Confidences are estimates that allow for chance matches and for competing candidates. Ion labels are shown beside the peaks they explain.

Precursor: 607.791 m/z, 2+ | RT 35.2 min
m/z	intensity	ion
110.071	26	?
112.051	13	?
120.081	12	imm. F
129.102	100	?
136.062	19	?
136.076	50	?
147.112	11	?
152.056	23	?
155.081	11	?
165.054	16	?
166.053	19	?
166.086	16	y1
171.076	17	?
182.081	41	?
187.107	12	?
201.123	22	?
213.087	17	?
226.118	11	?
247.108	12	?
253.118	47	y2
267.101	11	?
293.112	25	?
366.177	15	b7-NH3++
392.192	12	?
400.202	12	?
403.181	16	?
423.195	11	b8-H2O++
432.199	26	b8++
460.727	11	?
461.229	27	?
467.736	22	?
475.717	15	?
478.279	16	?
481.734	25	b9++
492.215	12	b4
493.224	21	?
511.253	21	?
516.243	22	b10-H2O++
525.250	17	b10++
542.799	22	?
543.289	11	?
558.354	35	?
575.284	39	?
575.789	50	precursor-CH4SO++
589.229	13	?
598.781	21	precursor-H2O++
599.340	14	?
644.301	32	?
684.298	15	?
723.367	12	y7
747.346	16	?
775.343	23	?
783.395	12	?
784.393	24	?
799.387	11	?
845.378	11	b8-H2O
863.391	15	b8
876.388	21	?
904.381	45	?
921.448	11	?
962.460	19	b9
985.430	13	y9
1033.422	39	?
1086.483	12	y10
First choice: KTM[+15.9949]DGKADVSF - almost certain
Molecular formula: C51H83N13O19S | Monoisotopic mass: 1213.5649 Da | Explained intensity: 26% | Bonds covered: 6 of 10 | Protein: UMP-CMP kinase (CMPK1, P30085) | Neutral mass: 1213.567 Da

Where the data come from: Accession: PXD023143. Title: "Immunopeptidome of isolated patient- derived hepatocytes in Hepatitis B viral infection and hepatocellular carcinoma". The sample comes from Homo sapiens. The peptides were not produced by a protease digestion step. Instrument: Orbitrap Fusion Lumos, HCD.